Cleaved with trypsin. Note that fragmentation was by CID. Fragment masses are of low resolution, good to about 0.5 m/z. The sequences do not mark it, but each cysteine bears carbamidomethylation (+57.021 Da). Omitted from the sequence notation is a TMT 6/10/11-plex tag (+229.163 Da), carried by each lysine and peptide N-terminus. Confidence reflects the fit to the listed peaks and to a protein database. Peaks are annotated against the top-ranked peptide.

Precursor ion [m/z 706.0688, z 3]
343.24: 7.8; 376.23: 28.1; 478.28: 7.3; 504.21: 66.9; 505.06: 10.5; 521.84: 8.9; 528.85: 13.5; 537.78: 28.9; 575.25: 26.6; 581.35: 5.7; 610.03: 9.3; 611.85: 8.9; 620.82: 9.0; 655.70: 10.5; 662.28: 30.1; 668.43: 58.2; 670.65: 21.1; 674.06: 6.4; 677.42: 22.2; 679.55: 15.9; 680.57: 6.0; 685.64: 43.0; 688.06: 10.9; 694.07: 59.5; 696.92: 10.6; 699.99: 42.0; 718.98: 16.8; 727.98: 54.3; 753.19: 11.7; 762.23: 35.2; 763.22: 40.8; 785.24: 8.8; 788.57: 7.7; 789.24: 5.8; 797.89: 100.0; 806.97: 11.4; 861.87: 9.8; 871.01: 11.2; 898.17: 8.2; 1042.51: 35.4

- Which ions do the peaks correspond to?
  y1 +K 376.23; y2 +Q 504.21; y3 +A 575.25; y4 +S 662.28; y5 +T 763.22; y8 2+ +PTL 537.78; y9 2+ +S 581.35; y10 2+ +G 610.03; b1 +I 343.24; b5 785.24; b7 2+ +LG 478.28; b8 +S 1042.51; b8 2+ 521.84; b10 2+ +PT 620.82; b11 2+ +L 677.42; b12 2+ +T 727.98; b14 2+ +SA 806.97; b15 2+ +Q 871.01; y8-H2O 2+ 528.85; b10-H2O 2+ 611.85; b11-H2O 2+ 668.43; b12-H2O 2+ 718.98; b13-H2O 2+ 762.23; b14-H2O 2+ 797.89; b15-H2O 2+ 861.87; prec-H2O 3+ 699.99; y2 iso1 505.06

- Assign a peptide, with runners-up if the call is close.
  1) IPESELGSPTLTSAQK | 0.99

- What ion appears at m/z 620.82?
  m/z 620.82 is identified as b10 2+, representing the first 10 residues (IPESELGSPT), charge 2+.